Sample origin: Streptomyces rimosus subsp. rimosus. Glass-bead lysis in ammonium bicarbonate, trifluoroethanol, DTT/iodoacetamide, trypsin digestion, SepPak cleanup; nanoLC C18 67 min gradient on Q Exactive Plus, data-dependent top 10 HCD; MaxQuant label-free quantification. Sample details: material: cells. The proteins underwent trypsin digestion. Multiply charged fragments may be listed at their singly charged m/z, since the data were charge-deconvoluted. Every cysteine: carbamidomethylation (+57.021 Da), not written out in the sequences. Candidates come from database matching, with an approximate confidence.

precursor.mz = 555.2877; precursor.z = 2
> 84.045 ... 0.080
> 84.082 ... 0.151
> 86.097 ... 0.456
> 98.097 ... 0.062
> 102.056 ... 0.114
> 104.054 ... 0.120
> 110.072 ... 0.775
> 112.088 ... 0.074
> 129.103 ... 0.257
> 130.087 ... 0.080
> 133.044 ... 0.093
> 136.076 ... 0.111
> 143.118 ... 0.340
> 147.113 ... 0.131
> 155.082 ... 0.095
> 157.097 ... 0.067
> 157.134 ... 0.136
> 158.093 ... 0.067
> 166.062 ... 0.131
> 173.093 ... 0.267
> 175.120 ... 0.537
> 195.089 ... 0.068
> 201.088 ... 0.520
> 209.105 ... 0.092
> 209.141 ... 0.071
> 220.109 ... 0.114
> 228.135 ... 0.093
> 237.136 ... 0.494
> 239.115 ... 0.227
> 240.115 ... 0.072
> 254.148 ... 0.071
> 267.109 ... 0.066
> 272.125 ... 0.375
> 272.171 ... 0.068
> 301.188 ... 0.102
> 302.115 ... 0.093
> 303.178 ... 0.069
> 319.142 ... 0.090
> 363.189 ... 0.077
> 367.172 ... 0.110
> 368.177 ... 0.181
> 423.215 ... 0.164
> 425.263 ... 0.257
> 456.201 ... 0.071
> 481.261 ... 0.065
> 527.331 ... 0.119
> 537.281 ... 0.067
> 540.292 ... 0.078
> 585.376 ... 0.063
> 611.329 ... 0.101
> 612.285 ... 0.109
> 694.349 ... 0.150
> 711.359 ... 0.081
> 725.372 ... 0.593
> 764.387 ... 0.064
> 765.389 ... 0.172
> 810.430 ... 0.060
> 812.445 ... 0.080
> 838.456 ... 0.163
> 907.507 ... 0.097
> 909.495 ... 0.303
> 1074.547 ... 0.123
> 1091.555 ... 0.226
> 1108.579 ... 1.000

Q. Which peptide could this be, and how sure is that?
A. AEAINADHIR
Match probability: 99%

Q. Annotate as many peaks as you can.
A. 175.120: y(1), 425.263: y(3), 540.292: y(4), 611.329: y(5), 725.372: y(6), 363.189: y(6)^2, 838.456: y(7), 909.495: y(8), 201.088: b(2), 272.125: b(3), 158.093: y(1)-NH3, 173.093: a(2), 228.135: int. IN, 84.045: imm E-H2O, 86.097: imm L/I, 102.056: imm E, 110.072: imm H, 112.088: imm R-NH3